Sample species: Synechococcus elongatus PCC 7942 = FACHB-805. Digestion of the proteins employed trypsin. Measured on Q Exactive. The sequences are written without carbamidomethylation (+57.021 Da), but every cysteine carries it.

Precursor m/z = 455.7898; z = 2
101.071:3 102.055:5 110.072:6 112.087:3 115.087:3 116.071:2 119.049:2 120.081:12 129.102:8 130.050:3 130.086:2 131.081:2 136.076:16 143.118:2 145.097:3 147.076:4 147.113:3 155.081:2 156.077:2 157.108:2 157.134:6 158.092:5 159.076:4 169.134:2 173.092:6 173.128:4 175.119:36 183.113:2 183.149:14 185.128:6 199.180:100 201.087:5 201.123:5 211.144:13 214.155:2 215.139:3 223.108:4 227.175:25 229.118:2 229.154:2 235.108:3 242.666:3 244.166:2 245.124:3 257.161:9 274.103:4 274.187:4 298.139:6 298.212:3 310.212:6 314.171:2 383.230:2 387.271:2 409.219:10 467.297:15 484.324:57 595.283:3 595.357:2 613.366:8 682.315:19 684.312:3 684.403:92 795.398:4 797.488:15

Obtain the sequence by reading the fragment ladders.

Precursor at m/z 455.7898 and 2+, hence neutral mass 909.565 Da.

From a start of water plus a proton (19.018), the y ions read from the C-terminal end:
y1 175.119: +156.101 = R
y2 274.187: +99.068 = V
y3 387.271: +113.084 = L/I
y4 484.324: +97.053 = P
y5 613.366: +129.042 = E
y6 684.403: +71.037 = A
y7 797.488: +113.085 = L/I
Difference between MH+ and the last y ion: 113.08 = L/I

Stepping through the b ions from the N-terminus, beginning from a proton (1.007):
b2 227.175: +226.168 = possibly L/I + L/I
b3 298.212: +71.037 = A

Answer: the peptide is IIAEPIVR, with calculated mass 909.565 Da. Telling L from I takes more than these masses.

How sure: 99%
Interpreted peaks:
- a2, 199.180
- y6, 684.403
- y4, 484.324
- y1, 175.119
- b2, 227.175
- y4-NH3, 467.297
- y7, 797.488
- internal-PI-CO, 183.149
- internal-PI, 211.144
- y2-NH3, 257.161
- y5, 613.366
- internal-IA-CO, 157.134
- internal-IA, 185.128
- internal-PIV, 310.212
- internal-AEP, 298.139
- internal-AE-CO, 173.092
- internal-AE, 201.087
- y1-NH3, 158.092
- immonium E, 102.055
- y2, 274.187
- immonium R-NH3, 112.087
- y4++, 242.666
- b3, 298.212
- y5-H2O, 595.357
- y1-H2O, 157.108
- internal-IAE, 314.171
- y3, 387.271